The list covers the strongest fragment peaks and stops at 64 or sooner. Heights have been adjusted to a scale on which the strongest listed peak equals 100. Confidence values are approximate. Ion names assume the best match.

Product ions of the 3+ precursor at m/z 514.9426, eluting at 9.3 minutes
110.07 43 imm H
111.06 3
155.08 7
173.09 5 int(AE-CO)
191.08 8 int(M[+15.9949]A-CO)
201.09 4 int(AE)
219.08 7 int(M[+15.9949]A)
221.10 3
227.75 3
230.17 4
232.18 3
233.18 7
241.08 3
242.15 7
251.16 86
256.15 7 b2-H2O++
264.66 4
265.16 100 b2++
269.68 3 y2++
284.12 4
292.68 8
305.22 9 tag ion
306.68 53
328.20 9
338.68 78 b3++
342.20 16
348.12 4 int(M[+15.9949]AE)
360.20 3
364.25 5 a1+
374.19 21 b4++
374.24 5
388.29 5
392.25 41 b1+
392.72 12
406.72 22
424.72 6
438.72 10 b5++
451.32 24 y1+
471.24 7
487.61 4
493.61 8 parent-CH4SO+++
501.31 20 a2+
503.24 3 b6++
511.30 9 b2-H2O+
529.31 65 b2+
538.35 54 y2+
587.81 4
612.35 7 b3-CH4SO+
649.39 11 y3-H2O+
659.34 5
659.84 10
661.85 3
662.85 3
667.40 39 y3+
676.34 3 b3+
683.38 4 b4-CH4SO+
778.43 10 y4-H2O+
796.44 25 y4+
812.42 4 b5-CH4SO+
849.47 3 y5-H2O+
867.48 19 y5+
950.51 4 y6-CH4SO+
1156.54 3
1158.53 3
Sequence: [+304.2071]-SHM[+15.9949]AEESK[+304.2071]
Posterior probability: 99%
Precursor mass error: +3.5 ppm | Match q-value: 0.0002 | Protein: Cdc42-interacting protein 4 (TRIP10, Q15642) | Precursor neutral mass: 1541.806 Da | Order not shown by the fragments: none

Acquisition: Biological source: Homo sapiens. Conditions of this sample: material: cells. The digestion used trypsin. Acquired with HCD fragmentation.